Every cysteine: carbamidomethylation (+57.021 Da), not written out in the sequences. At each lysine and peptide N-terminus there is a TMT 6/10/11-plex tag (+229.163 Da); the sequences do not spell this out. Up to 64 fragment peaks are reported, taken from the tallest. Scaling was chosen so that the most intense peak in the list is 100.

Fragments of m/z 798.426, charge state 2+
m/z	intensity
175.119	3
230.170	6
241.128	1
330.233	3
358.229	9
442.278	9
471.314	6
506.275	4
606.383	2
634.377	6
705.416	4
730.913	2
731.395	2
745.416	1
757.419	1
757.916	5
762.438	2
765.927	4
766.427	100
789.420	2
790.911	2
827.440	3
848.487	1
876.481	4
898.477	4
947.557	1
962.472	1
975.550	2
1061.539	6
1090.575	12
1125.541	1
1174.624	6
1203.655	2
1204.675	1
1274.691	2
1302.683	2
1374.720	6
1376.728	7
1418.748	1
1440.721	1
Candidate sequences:
* QLYAGNVDLAM(+15.99)R - 99%
Mods: oxidation on M11 | Chemical formula: C66[13C]4H115N18[15N]O21S | Explained intensity: 85% | Bond coverage: 11 of 11 | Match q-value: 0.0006 | Organism: Chlamydomonas reinhardtii
Fragment annotation:
- 175.119: y1
- 230.170: cleaved tag
- 330.233: a1
- 358.229: b1
- 442.278: y4-CH4SO
- 471.314: b2
- 506.275: y4
- 606.383: a3
- 634.377: b3
- 705.416: b4
- 745.416: b5-NH3
- 762.438: b5
- 766.427: precursor-CH4SO^2+
- 789.420: precursor-H2O^2+
- 827.440: y8-CH4SO
- 848.487: a6
- 876.481: b6
- 898.477: y9-CH4SO
- 947.557: a7
- 962.472: y9
- 975.550: b7
- 1061.539: y10-CH4SO
- 1090.575: b8
- 1125.541: y10
- 1174.624: y11-CH4SO
- 1203.655: b9
- 1274.691: b10

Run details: Organism: Chlamydomonas reinhardtii. The sample: material: extracellular vesicles from culture medium. The digest was prepared with trypsin. Measured on Orbitrap Fusion (HCD).